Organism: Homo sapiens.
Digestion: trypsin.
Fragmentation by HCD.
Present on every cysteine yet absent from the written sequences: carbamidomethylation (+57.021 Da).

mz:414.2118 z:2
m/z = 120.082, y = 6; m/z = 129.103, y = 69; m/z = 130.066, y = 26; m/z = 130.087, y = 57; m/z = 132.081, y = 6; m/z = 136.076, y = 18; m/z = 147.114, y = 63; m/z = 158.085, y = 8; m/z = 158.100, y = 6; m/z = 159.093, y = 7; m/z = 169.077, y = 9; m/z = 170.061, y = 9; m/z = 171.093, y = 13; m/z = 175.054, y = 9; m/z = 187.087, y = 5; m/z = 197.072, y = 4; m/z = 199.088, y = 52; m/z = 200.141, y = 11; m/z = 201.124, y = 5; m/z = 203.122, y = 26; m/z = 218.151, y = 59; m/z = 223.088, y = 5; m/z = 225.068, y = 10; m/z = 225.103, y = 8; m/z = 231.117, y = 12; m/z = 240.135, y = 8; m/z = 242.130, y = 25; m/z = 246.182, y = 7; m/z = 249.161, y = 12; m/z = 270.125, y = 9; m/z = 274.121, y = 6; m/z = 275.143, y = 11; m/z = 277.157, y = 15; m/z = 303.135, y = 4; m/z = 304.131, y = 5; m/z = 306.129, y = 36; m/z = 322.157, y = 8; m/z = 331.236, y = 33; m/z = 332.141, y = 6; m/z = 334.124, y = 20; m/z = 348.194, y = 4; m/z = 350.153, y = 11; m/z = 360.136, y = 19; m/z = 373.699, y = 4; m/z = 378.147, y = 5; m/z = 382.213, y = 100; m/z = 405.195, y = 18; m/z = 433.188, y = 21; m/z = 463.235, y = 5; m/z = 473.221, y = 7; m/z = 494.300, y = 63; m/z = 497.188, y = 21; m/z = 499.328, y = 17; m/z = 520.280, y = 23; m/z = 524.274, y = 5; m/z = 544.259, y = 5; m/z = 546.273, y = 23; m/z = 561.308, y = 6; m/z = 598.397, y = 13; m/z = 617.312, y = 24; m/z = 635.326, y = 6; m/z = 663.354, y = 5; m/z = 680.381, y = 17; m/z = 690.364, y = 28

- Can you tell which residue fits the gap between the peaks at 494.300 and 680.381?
  The residue matching the gap of 186.081 is tryptophan (W), residue mass 186.079.

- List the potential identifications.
  M(+15.99)WYLAK (0.99)

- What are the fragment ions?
  y1 147.114
y2 218.151
y3 331.236
y4 494.300
y5 680.381
b2 334.124
b3 497.188
y1-H2O 129.103
y1-NH3 130.087
y2-H2O 200.141
y2-NH3 201.124
y5-NH3 663.354
b2-CH4SO 270.125
b3-CH4SO 433.188
b4-CH4SO 546.273
b5-CH4SO 617.312
a2 306.129
p-CH4SO^2 382.213
YLA internal 348.194
WYL internal 463.235
Y immonium 136.076
W immonium 159.093

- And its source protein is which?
  Large ribosomal subunit protein uL22m (MRPL22, Q9NWU5), residues 81 to 86.

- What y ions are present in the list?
  y1, y2, y3, y4 and y5.